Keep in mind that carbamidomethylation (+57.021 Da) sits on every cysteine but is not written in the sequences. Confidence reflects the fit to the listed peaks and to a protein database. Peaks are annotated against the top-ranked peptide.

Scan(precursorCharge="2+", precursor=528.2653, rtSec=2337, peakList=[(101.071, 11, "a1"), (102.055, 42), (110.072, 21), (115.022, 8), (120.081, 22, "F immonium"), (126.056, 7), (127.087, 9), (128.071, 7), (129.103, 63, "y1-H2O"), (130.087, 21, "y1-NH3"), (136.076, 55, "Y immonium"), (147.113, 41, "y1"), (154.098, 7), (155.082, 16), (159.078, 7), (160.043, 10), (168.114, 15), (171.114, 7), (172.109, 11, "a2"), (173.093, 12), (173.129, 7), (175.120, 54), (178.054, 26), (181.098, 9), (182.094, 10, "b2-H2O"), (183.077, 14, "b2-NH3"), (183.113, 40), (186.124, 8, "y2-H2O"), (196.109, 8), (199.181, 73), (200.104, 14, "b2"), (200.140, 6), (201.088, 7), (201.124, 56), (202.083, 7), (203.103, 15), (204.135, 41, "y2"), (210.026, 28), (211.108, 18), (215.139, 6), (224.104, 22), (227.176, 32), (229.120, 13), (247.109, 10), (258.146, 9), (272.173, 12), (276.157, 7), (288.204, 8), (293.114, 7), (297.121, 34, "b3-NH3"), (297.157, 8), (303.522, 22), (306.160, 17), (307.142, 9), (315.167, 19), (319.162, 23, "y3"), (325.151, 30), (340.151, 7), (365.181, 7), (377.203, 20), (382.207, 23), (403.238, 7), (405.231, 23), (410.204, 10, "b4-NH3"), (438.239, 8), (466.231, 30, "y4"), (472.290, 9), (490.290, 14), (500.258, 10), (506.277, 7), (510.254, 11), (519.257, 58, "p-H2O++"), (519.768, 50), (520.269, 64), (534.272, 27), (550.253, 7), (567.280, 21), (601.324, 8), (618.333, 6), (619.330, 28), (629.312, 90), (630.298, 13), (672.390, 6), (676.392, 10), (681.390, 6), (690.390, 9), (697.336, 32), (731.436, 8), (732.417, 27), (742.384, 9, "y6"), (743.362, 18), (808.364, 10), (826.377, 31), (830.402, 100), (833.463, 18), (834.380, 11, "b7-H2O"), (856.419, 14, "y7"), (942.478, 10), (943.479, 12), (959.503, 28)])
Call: QANIYFDGK
Conf.: secure, 99%
Theoretical neutral mass: 1054.5084 Da; Mass error: +7.3 ppm; Protein: Pyrimidine/purine nucleoside phosphorylase (ppnP, A0ABT6TK63); Residues: 12-20

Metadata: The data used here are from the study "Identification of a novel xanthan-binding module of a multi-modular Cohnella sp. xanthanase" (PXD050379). Sample source (organism): Cohnella sp. Recorded for this sample: strain: 56 VKM B-36720; genome: JAZDQE000000000; material: culture supernatant (secretome); extract: in-gel tryptic digest. Digestion of the proteins employed trypsin. How were the spectra acquired? On Q Exactive HF, using HCD.